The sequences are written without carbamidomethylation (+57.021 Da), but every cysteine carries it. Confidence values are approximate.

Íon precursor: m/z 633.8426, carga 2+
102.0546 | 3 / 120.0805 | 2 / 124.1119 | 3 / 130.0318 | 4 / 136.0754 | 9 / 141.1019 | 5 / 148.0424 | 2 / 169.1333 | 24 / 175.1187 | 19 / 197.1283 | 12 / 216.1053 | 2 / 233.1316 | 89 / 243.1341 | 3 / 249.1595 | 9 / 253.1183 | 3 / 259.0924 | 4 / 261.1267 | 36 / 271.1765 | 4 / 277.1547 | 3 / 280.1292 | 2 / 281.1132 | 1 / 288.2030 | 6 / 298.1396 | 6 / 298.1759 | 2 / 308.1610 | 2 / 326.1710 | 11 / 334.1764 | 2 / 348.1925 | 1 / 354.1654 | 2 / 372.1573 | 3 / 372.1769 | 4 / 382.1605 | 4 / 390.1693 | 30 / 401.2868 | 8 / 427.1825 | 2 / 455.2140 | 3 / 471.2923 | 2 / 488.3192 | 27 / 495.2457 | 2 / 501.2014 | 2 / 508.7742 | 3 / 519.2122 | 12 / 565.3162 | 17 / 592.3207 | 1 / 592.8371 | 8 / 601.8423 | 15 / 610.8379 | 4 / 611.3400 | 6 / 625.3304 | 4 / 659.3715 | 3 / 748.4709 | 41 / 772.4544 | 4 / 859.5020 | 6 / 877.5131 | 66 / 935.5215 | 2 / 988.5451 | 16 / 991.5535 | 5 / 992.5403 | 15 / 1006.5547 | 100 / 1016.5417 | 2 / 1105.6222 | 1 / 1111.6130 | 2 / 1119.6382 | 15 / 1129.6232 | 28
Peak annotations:
  175.1187 y1 +R
  288.2030 y2 +I
  401.2868 y3 +L
  488.3192 y4 +S
  748.4709 y6 +LF
  877.5131 y7 +E
  1006.5547 y8 +E
  1119.6382 y9 +L
  261.1267 b2 +M(+15.99)L
  390.1693 b3 +E
  519.2122 b4 +E
  271.1765 y2-NH3
  471.2923 y4-NH3
  859.5020 y7-H2O
  988.5451 y8-H2O
  197.1283 b2-CH4SO
  326.1710 b3-CH4SO
  372.1573 b3-H2O
  455.2140 b4-CH4SO
  501.2014 b4-H2O
  233.1316 a2
  601.8423 prec-CH4SO^2
  625.3304 prec-NH3^2
  243.1341 int LE
  259.0924 int EE
  348.1925 int LFS
  354.1654 int LEE-H2O
  372.1769 int LEE
  102.0546 imm. E
  120.0805 imm. F
First choice: M(+15.99)LEELFSLIR
Conf.: 99%
Chemical formula: C57H95N13O17S | Theoretical neutral mass: 1265.6690 Da | Mass error: +1.3 ppm | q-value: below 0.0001

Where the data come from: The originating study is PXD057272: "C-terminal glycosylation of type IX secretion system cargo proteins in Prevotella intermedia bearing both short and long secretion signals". Organism of origin: Prevotella intermedia ATCC 25611 = DSM 20706. Recorded for this sample: strain: ATCC 25611; medium: brain-heart infusion and tryptic soy broth with hemin, vitamin K and cysteine; time: 24 h growth. Enzymatic digestion was performed using trypsin. These spectra were measured on Orbitrap Fusion Lumos.